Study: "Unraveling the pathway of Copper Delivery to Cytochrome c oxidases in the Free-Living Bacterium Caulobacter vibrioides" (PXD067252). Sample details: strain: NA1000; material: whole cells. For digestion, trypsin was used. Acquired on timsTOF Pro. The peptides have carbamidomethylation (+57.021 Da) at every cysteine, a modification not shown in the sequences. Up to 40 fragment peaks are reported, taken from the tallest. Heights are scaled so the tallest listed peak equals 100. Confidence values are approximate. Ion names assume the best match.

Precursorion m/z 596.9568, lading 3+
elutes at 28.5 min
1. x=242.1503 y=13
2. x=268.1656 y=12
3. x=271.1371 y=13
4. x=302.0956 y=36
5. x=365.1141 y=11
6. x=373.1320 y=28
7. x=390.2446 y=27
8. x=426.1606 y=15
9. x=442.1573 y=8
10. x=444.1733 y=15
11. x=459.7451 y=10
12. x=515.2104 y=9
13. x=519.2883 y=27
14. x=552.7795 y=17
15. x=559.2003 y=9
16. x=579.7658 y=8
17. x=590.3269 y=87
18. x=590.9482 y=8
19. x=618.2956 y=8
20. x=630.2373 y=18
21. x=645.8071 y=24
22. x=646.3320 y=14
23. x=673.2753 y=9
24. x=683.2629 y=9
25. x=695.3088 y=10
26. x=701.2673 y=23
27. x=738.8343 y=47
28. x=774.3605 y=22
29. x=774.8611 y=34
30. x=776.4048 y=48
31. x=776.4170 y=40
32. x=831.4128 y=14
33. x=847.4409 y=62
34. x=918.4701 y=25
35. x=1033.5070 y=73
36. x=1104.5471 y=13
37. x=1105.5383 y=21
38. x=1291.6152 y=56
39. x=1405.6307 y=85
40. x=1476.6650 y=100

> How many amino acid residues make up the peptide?
It has 18 residues.

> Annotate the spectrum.
242.1503 -> b(3) | 302.0956 -> internal-DGE | 390.2446 -> y(3) | 459.7451 -> y(8)^2+ | 519.2883 -> y(4) | 552.7795 -> y(10)^2+ | 590.3269 -> y(5) | 590.9482 -> p-H2O^3+ | 645.8071 -> y(12)^2+ | 738.8343 -> y(14)^2+ | 774.3605 -> y(15)^2+ | 774.8611 -> y(15)^2+ isotope | 776.4048 -> y(6) | 847.4409 -> y(7) | 918.4701 -> y(8) | 1033.5070 -> y(9) | 1104.5471 -> y(10) | 1405.6307 -> y(13) | 1476.6650 -> y(14)

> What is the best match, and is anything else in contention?
1) GALAADGEADAAWAESKR: 99%

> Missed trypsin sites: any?
1 left uncut: after K17.